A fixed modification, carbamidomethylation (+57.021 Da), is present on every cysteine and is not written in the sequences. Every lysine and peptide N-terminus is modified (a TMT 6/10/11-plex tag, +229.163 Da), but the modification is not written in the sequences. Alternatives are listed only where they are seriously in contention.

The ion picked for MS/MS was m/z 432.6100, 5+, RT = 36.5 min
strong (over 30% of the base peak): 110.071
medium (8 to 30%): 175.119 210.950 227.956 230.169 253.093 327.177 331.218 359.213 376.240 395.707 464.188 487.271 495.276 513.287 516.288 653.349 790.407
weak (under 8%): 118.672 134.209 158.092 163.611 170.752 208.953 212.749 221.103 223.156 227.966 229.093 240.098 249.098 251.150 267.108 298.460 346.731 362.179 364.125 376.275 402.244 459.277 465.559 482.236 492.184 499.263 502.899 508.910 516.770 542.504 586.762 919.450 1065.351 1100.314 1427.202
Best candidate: EQMEQDHLEHHNNIR, probability 0.99
Molecular formula: C86[13C]4H140N29[15N]O30S
Mass error: -1.9 ppm
Explained intensity: 64%
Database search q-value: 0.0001
From protein: Calcium release-activated calcium channel protein 1 (Orai, Q9U6B8)
Location: 324-338
Protein's organism: Drosophila melanogaster
Residues whose order the peaks leave open: M3-H7, N13-I14
Assigned peaks: immonium H 110.071, y4 516.288, b2 487.271, intact tag 230.169, y5 653.349, b1 359.213, y1 175.119, a1 331.218, y6 790.407, y5++ 327.177, internal DH 253.093, y6++ 395.707, b10+++ 502.899, y8++ 516.770, y7 919.450, internal EH-H2O 249.098, y3 402.244, internal HL-CO 223.156, a2 459.277, internal NN 229.093, internal HL 251.150, y1-NH3 158.092, internal EH 267.108, y4-NH3 499.263

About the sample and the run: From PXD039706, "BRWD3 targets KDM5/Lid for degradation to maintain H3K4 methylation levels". The sample comes from Drosophila melanogaster. Recorded for this sample: material: embryos; time: 18-24 h after egg laying; extract: anti-HA immunoprecipitation; mixed conditions: BRWD3-HA IP and Oregon-R control IP, 3 replicates each. The proteins had been digested by trypsin. How were the spectra acquired? On Orbitrap Fusion, using HCD.